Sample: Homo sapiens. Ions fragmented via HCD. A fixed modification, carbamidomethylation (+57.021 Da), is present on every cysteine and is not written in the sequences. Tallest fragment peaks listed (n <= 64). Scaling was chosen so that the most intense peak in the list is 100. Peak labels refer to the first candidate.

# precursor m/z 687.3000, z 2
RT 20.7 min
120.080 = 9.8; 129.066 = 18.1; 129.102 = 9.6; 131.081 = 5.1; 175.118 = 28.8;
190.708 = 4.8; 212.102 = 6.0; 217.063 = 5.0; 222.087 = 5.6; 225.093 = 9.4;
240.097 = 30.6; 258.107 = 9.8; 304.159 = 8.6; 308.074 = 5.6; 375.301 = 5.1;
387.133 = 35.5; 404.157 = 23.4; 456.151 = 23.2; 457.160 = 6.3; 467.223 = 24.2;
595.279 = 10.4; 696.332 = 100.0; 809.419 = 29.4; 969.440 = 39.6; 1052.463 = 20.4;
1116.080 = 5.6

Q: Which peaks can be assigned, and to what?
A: 175.118 y1, 304.159 y2, 467.223 y3, 595.279 y4, 696.332 y5, 809.419 y6, 969.440 y7, 258.107 b2, 240.097 b2-H2O, 387.133 b3-H2O, 308.074 int M(ox)C

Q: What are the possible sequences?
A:
- EQM(ox)CITQYER	strong

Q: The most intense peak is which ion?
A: The peak at m/z 696.332 is y5: the last 5 residues (TQYER), charge 1+.

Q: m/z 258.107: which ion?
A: The peak at m/z 258.107 comes from b2, that is, the first 2 residues (EQ), charge 1+.